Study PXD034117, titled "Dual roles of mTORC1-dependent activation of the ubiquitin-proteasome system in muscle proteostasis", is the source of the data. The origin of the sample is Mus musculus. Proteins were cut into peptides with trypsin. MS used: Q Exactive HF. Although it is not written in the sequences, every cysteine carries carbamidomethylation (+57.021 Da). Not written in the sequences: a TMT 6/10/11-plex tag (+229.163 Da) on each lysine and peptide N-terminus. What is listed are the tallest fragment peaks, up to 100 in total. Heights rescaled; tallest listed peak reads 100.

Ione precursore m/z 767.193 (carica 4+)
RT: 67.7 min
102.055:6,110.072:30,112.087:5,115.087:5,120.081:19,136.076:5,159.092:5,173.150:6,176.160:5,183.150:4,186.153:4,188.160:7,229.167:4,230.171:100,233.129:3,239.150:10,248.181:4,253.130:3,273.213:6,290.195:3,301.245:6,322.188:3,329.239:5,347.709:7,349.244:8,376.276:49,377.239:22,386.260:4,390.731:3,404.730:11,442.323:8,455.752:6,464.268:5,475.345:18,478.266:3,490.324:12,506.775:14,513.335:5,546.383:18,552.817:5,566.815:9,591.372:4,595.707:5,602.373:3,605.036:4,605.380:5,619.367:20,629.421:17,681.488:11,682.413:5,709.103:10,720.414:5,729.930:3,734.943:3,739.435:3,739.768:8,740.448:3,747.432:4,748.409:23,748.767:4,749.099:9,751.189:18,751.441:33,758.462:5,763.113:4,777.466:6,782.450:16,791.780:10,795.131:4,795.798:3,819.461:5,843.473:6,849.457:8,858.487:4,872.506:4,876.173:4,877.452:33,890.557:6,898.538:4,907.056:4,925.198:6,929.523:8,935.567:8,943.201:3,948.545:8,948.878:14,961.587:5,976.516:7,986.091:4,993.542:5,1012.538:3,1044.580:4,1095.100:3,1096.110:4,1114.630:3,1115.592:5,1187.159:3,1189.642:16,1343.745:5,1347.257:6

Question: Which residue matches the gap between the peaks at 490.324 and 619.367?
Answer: Peak-to-peak difference 129.043; matches glutamate (E), residue mass 129.043.

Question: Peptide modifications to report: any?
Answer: Yes. To report: oxidation on M17.

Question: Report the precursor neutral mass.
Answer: M = (m/z − 1.00728) × 4 = 3064.743 Da.

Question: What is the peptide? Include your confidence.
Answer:
#1 FLEEEVRPLLKPYGNEM(+15.99)AVK, probability 99%

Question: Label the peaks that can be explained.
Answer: 230.17 [whole tag], 376.28 [y1], 751.44 [parent-CH4SO++++ isotope], 877.45 [b5], 748.41 [b4], 377.24 [b1], 619.37 [b3], 120.08 [imm. F], 475.35 [y2], 751.19 [parent-CH4SO++++], 546.38 [y3], 629.42 [y4-CH4SO], 1189.64 [y9-CH4SO], 490.32 [b2], 681.49 [int(PLLK)], 791.78 [b16+++], 749.10 [b15+++ isotope], 566.82 [b7++], 349.24 [a1], 849.46 [a5], 929.52 [y7-CH4SO], 976.52 [b6], 102.06 [imm. E], 112.09 [imm. R-NH3], 136.08 [imm. Y], 758.46 [y5-CH4SO], 720.41 [a4], 1115.59 [b7-NH3], 907.06 [b11++], 898.54 [b11-NH3++], 748.77 [b15+++], 605.04 [b11+++], 872.51 [y6-CH4SO], 591.37 [a3], 1187.16 [b16++]